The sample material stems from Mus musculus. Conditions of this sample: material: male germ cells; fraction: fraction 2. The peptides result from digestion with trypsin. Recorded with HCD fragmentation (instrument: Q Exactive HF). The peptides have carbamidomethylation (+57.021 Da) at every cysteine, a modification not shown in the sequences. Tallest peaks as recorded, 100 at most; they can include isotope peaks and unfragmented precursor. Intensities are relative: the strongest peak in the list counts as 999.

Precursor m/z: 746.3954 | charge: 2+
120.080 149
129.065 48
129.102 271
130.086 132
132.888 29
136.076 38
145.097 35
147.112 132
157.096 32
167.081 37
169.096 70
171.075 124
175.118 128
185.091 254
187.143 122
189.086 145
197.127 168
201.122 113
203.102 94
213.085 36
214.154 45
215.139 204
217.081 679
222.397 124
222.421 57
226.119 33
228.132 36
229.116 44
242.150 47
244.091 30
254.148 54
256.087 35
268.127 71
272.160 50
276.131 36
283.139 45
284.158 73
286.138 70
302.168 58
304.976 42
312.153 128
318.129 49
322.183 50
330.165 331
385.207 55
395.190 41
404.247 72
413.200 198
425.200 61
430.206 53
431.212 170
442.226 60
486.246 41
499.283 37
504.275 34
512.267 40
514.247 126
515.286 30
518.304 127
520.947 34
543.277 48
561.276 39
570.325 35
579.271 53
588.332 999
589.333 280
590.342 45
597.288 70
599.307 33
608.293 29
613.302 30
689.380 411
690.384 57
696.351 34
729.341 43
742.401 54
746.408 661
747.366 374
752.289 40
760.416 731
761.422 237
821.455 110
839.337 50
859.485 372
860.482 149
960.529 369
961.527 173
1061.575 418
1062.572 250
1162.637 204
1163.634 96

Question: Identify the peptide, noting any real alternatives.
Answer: TDLTTTVATPSSGLK (99%)

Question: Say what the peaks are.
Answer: 129.102: y_1-H2O; 130.086: y_1-NH3; 147.112: y_1; 157.096: int PS-CO; 167.081: int PS-H2O; 185.091: int PS; 187.143: int LT-CO; 189.086: a_2; 197.127: int LT-H2O; 201.122: int TV; 203.102: int TT; 215.139: int LT; 217.081: b_2; 229.116: int DL; 254.148: int TVA-H2O; 268.127: int TPS-H2O; 272.160: int TVA; 286.138: int TPS; 302.168: a_3; 312.153: b_3-H2O; 330.165: b_3; 404.247: y_4; 413.200: b_4-H2O; 431.212: b_4; 442.226: int PSSGL; 514.247: b_5-H2O; 570.325: y_6-H2O; 588.332: y_6; 589.333: y_6+i; 590.342: y_6+2i; 689.380: y_7; 690.384: y_7+i; 742.401: y_8-H2O; 760.416: y_8; 761.422: y_8+i; 859.485: y_9; 860.482: y_9+i; 960.529: y_10; 961.527: y_10+i; 1061.575: y_11; 1062.572: y_11+i; 1162.637: y_12; 1163.634: y_12+i

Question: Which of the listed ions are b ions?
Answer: b2, b3 and b4.

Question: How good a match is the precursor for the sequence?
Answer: That is an error of -4.4 ppm, since the calculated m/z is 746.3987.

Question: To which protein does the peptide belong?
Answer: Histone-lysine N-methyltransferase 2A (Kmt2a, P55200), residues 3201 to 3215.